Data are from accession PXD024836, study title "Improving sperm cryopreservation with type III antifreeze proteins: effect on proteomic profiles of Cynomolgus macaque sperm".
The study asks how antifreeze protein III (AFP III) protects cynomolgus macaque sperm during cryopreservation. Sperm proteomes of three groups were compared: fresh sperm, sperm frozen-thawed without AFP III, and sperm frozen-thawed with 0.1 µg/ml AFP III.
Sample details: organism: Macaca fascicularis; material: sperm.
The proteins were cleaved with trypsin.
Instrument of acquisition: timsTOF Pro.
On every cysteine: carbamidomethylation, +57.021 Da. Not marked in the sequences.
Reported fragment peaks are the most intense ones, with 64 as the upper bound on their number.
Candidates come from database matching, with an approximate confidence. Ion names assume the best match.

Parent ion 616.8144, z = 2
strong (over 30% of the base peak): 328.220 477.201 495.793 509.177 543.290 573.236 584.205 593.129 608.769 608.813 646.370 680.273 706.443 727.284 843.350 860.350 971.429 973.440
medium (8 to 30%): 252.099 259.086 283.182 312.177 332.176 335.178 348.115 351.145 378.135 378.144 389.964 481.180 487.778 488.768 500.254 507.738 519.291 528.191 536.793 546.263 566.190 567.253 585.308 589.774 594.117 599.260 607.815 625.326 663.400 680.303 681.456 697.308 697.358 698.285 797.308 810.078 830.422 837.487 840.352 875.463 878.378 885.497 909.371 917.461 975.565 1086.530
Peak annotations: y6 = 706.443, y7 = 837.487, y8^2+ = 487.778, b5 = 584.205, b6 = 697.308, b7 = 860.350, b8 = 973.440, b9 = 1086.530, y9-18^2+ = 543.290, b3-18 = 378.144, b4-18 = 509.177, parent-18^2+ = 607.815
First choice: EEHMGIYILK (high)
Modified residues: none | Chemical formula: C56H89N13O16S | Calculated mass: 1231.6271 Da | Precursor error: -10.4 ppm | Intensity explained: 23% | Backbone bonds with an ion: 8 of 9 | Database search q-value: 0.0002